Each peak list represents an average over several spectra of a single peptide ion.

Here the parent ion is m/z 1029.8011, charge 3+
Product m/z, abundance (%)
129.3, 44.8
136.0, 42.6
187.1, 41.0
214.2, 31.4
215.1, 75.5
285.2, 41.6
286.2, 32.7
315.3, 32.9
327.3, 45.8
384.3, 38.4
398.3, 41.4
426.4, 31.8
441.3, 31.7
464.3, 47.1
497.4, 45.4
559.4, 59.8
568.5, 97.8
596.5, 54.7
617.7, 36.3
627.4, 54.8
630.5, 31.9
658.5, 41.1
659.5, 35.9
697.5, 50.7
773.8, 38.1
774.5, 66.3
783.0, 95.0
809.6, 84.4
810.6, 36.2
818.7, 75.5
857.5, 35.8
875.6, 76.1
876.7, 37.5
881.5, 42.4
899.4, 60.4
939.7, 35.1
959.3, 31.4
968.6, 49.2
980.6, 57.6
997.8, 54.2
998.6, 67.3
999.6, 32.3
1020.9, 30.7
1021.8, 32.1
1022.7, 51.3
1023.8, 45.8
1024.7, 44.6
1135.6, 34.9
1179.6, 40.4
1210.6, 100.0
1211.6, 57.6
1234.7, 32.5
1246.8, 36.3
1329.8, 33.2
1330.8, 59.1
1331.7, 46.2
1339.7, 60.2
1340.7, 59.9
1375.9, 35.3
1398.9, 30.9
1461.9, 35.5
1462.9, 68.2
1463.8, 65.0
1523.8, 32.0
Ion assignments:
mz,ion
464.3,y4
627.4,y5
774.5,y6
875.6,y7
1022.7,y8
1210.6,y10
1339.7,y11
1523.8,y13
1246.8,y22^2+
596.5,b5
697.5,b6
899.4,b8
998.6,b9
1135.6,b10
568.5,b10^2+
1234.7,b11
783.0,b14^2+
818.7,b15^2+
939.7,b17^2+
881.5,b8-H2O
876.7,y7 isotope
999.6,b9 isotope
1211.6,y10 isotope
1340.7,y11 isotope
Rank 1: ELSEHTSDVHVQSDALEGMFTFYDTTK (prob. 0.99)
PTMs: none; Monoisotopic mass: 3086.3815 Da; Order not shown by the fragments: E1-H5, S7-D8, Q12-D14, G18-M19, D24-K27

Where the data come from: The sample is from Zea mays. Peptides were fragmented with HCD. Fragments were measured at unit resolution, so match them within 0.5 m/z.